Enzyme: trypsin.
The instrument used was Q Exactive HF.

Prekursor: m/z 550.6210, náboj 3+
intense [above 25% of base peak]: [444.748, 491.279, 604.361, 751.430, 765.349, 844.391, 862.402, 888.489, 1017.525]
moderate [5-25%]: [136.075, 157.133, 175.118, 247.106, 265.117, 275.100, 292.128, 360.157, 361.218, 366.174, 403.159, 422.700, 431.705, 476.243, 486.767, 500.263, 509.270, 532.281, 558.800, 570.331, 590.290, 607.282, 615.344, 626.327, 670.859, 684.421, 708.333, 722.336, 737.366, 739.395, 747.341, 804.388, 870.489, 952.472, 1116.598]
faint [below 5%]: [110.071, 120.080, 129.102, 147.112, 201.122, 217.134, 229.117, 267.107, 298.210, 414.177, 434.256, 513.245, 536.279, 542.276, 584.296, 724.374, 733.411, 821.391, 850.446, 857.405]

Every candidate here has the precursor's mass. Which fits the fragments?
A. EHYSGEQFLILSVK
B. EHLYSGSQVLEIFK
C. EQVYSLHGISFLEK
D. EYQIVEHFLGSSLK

Chosen: D (EYQIVEHFLGSSLK). For the b and y ions, the match counts are 2 for A, 2 for B, 3 for C and 12 for D.

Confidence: near certain
Annotation: 147.112 [y1], 434.256 [y4], 491.279 [y5], 604.361 [y6], 751.430 [y7], 888.489 [y8], 444.748 [y8^2], 1017.525 [y9], 509.270 [y9^2], 1116.598 [y10], 558.800 [y10^2], 615.344 [y11^2], 129.102 [y1-H2O], 733.411 [y7-H2O], 500.263 [y9-H2O^2], 670.859 [y12-NH3^2], 275.100 [b2-H2O], 403.159 [b3-H2O], 265.117 [a2], 201.122 [int. SL], 229.117 [int. VE], 267.107 [int. EH], 292.128 [int. YQ], 366.174 [int. VEH], 414.177 [int. EHF], 513.245 [int. VEHF], 110.071 [H immonium], 120.080 [F immonium], 136.075 [Y immonium]